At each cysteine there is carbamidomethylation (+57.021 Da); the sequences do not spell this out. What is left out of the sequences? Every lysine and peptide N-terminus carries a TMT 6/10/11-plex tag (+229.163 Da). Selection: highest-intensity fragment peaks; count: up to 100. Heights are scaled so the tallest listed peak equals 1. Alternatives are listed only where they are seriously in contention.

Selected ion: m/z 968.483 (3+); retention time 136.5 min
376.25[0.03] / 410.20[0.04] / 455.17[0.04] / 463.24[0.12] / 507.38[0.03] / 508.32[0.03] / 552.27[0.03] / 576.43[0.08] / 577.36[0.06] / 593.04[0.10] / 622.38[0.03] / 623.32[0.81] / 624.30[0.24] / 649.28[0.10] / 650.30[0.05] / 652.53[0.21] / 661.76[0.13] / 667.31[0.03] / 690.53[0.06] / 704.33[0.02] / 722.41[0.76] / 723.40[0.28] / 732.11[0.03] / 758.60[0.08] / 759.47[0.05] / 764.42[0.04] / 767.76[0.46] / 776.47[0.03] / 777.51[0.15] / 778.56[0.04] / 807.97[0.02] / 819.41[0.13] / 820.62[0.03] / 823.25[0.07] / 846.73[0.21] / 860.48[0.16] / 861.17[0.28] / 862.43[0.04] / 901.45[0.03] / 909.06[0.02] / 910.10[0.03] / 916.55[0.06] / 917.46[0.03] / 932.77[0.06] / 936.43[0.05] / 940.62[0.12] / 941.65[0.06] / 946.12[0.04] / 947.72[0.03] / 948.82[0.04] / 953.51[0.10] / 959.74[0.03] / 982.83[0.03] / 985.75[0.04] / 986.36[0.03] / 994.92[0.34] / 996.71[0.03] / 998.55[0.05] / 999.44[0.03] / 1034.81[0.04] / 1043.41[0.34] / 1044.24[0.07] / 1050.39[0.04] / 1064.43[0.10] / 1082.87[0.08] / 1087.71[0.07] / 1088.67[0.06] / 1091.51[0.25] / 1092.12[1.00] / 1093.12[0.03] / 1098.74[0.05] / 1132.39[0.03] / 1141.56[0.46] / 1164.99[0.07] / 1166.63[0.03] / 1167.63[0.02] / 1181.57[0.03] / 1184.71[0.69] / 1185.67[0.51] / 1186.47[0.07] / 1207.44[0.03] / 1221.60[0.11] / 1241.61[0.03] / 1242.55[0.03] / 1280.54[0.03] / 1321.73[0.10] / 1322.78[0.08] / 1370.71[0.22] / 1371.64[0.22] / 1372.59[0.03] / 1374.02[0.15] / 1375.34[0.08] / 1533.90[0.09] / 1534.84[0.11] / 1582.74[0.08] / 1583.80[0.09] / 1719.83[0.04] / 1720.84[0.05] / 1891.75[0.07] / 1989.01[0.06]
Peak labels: 376.25 -> y1 +K | 463.24 -> y2 +S | 576.43 -> y3 +I | 690.53 -> y4 +N | 777.51 -> y5 +S | 940.62 -> y6 +Y | 1087.71 -> y7 +F | 1184.71 -> y8 +P | 1321.73 -> y9 +H | 1533.90 -> y11 +PD | 767.76 -> y11 2+ | 946.12 -> y14 2+ +PME | 994.92 -> y15 2+ +P | 1043.41 -> y16 2+ +P | 1091.51 -> y17 2+ +P | 1141.56 -> y18 2+ +V | 623.32 -> b3 +S(fo)YD | 722.41 -> b4 +V | 819.41 -> b5 +P | 916.55 -> b6 +P | 1241.61 -> b9 +PPM | 1370.71 -> b10 +E | 1582.74 -> b12 +PD | 1719.83 -> b13 +H | 860.48 -> b13 2+ | 909.06 -> b14 2+ +P | 1064.43 -> b16 2+ +FY | 1166.63 -> y8-H2O | 704.33 -> b4-H2O | 624.30 -> b3 isotope | 723.40 -> b4 isotope | 778.56 -> y5 isotope | 917.46 -> b6 isotope | 941.65 -> y6 isotope | 1088.67 -> y7 isotope | 1185.67 -> y8 isotope | 1242.55 -> b9 isotope | 1322.78 -> y9 isotope | 1371.64 -> b10 isotope | 1583.80 -> b12 isotope
Suggested sequence: S(fo)YDVPPPPMEPDHPFYSNISK
Est. probability: 0.90
Could also be: none close
Mods: formylation on S1; Chemical formula: C128[13C]8H197N27[15N]2O39S; Theoretical neutral mass: 2902.4253 Da; Intensity explained: 62%; Residues whose order the peaks leave open: S1-D3, P8-M9, P11-D12

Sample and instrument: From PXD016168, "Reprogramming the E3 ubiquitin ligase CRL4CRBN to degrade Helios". Organism: Homo sapiens. Sample details: run type: fraction series; strain: Jurkat; material: cells; health: T-cell acute lymphoblastic leukemia cell line; time: 4 hours; tmt channels: vehicle (DMSO) x3, ALV1 1 µM, ALV2 1 µM; fraction: 8. The protease used was trypsin. MS instrument: Orbitrap Fusion Lumos | fragmentation: CID. Fragment masses are of low resolution, good to about 0.5 m/z.